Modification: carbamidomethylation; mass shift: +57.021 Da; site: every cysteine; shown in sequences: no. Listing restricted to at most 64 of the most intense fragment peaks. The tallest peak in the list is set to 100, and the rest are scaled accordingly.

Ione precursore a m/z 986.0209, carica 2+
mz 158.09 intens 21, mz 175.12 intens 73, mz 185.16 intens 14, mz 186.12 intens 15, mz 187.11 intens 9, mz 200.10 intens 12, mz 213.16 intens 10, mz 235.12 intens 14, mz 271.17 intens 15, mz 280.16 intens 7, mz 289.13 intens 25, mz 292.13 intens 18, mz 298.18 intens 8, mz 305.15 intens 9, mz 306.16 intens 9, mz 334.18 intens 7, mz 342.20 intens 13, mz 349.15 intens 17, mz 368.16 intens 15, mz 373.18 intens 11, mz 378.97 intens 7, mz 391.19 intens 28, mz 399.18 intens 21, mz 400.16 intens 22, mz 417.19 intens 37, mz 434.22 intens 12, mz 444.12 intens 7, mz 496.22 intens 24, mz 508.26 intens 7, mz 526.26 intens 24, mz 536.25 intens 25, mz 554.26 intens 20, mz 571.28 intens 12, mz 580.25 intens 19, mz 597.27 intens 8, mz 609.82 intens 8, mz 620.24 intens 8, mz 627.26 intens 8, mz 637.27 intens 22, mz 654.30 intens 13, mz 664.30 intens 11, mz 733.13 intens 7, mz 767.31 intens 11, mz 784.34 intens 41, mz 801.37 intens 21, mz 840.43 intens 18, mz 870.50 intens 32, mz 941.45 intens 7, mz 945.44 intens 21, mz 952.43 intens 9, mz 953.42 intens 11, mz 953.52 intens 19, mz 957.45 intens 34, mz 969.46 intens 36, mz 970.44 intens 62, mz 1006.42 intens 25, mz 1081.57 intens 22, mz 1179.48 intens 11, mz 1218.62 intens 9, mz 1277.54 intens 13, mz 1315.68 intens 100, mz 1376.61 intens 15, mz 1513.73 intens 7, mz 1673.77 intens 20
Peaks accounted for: 158.09 = y1-NH3+, 175.12 = y1+, 185.16 = a2+, 213.16 = b2+, 342.20 = b3+, 391.19 = internal AAFT, 609.82 = y11++, 840.43 = y8+, 953.52 = y9+, 1081.57 = y10+, 1218.62 = y11+, 1315.68 = y12+
Proposed peptides:
* VIEEGKPHQIAAAFTFGR - 0.90
Molecular formula: C90H139N25O25; Monoisotopic mass: 1970.0374 Da; Precursor mass error: -5.1 ppm; Share of listed intensity explained: 28%; Bonds covered: 8 of 17; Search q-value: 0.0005; Protein match: DUF3050 domain-containing protein (Fjoh_1289, A5FKE4); Taxon: Flavobacterium johnsoniae; Order not shown by the fragments: V1-I2, E4-K6, A11-G17
Likely co-fragmented peptide: AAGVPSIVVGDHNYGEGSSR, charge 2, m/z 986.47; its peaks: 200.10 = b3+, 1006.42 = y9+, 1277.54 = y12+, 1376.61 = y13+, 1673.77 = y16+

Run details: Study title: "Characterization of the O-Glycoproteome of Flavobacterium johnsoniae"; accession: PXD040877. Sample origin: Flavobacterium johnsoniae UW101. Sample conditions: strain: UW101; material: soluble fraction; extract: SDS-PAGE gel bands, trypsin digest. The protease used was trypsin. Data acquired on Orbitrap Fusion Lumos.